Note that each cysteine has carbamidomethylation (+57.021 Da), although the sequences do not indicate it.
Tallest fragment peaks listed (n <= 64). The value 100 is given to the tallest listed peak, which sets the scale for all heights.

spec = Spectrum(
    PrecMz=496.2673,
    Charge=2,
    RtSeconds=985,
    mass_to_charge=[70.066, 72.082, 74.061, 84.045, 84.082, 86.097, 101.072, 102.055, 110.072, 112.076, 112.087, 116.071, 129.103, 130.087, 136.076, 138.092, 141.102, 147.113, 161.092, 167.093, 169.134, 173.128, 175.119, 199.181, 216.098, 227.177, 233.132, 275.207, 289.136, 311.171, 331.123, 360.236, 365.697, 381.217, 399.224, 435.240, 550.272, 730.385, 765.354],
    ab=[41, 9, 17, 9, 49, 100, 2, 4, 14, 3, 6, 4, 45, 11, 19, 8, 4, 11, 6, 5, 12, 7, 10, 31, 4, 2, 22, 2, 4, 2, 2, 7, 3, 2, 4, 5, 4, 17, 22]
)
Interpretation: LISQDCKK
Match probability: 99%
Alternatives: -
Modifications: only the fixed ones
Theoretical neutral mass: 990.5168 Da
Precursor mass error: +3.3 ppm
Intensity explained: 56%
Cleavages seen: 5 of 7
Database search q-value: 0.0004
Measured neutral mass: 990.520 Da
Order taken from the database: S3-Q4
Explained peaks: 84.045: Q-NH3 immonium; 84.082: K-NH3 immonium; 86.097: L/I immonium; 101.072: Q immonium; 129.103: y1-H2O; 130.087: y1-NH3; 147.113: y1; 199.181: a2; 227.177: b2; 275.207: y2; 331.123: SQD internal; 435.240: y3; 550.272: y4; 765.354: y6

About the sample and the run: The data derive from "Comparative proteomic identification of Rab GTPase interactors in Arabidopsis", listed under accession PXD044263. The biological source of the sample is Arabidopsis thaliana. Peptides were produced with trypsin as the protease. Spectrometer: Q Exactive.